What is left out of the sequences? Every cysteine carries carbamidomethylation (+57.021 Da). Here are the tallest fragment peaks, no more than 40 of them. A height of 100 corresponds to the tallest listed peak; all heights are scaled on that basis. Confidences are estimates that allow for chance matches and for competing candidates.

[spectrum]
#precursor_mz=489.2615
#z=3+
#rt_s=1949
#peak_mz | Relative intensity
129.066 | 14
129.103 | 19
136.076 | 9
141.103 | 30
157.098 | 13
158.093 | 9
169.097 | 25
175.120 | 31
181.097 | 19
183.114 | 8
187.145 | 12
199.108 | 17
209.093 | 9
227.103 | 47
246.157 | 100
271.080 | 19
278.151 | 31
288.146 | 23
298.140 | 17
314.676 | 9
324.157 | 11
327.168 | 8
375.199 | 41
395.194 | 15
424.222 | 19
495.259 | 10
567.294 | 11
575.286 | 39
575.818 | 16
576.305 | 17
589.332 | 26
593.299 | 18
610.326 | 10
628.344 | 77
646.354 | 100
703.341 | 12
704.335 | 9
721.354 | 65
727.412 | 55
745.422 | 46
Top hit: APEPPTQVGTLEAR (prob. 99%)
Mods: none
Elemental formula: C63H104N18O22
Mass error: +3.7 ppm
Explained intensity: 85%
Cleavages seen: 10 of 13
Observed mass: 1464.763 Da
Order not shown by the fragments: A1-P2, P5-T6, T10-L11
Marked peaks: y2 = 246.157; y6 = 646.354; y6-H2O = 628.344; b7 = 721.354; y7-H2O = 727.412; int. PE = 227.103; y7 = 745.422; y3 = 375.199; b6-H2O = 575.286; y1 = 175.120; a2 = 141.103; y5 = 589.332; b2 = 169.097; int. PT-H2O = 181.097; int. VG-CO = 129.103; int. PPTQ = 424.222; b6 = 593.299; b3 = 298.140; int. PT = 199.108; y11-NH3 2+ = 576.305; y11-H2O 2+ = 575.818; b4 = 395.194; int. VG = 157.098; b7-H2O = 703.341; int. PEP = 324.157; int. PE-H2O = 209.093; y1-NH3 = 158.093; y6-H2O 2+ = 314.676; int. PTQ = 327.168

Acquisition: The sample analysed here came from Homo sapiens. Peptides were generated by digestion with trypsin. Acquired with HCD fragmentation.